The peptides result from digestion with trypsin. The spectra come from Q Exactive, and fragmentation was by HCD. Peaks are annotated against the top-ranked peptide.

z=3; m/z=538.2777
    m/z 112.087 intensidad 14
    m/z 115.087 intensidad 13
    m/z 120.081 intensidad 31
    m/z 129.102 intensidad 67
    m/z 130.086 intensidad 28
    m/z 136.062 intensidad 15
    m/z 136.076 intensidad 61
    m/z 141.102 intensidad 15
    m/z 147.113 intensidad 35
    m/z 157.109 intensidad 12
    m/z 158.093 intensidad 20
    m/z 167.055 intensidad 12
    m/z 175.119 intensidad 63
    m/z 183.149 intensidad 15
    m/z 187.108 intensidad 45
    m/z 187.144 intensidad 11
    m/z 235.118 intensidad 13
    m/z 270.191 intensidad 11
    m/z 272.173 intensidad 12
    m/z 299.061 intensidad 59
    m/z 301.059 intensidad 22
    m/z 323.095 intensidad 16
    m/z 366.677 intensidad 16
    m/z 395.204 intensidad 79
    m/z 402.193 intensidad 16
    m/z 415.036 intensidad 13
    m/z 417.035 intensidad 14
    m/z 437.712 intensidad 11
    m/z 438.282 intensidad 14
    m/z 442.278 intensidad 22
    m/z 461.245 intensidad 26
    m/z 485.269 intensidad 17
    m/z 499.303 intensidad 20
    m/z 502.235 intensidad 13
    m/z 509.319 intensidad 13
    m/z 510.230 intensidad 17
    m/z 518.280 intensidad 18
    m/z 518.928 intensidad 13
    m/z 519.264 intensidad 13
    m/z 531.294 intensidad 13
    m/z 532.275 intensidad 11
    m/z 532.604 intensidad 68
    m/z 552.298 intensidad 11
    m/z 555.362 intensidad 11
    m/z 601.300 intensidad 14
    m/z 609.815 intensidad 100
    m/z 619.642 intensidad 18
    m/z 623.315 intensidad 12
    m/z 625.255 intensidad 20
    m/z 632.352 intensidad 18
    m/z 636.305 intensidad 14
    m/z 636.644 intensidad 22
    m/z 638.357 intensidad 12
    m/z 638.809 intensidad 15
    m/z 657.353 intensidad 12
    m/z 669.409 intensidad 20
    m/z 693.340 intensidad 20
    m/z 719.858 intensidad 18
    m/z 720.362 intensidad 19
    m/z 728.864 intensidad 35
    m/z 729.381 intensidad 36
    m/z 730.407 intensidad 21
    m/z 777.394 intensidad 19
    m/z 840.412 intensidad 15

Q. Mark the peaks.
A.
112.087 immonium R-NH3
136.076 immonium Y
157.109 y1-H2O
158.093 y1-NH3
175.119 y1
395.204 y3
442.278 b4
510.230 y4
532.275 parent-H2O^3
532.604 parent-NH3^3
552.298 b9^2
555.362 b5
601.300 b10-NH3^2
609.815 b10^2
625.255 y5
669.409 b6
693.340 y11^2
719.858 b12^2
720.362 b12^2 M+1
728.864 y12^2

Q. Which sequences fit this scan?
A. {"RALTLNYRDDYGR": "99%"}

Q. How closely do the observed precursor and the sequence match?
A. Expected m/z 538.2779; deviation -0.3 ppm.

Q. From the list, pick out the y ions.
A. y1, y3, y4, y5, y11 and y12.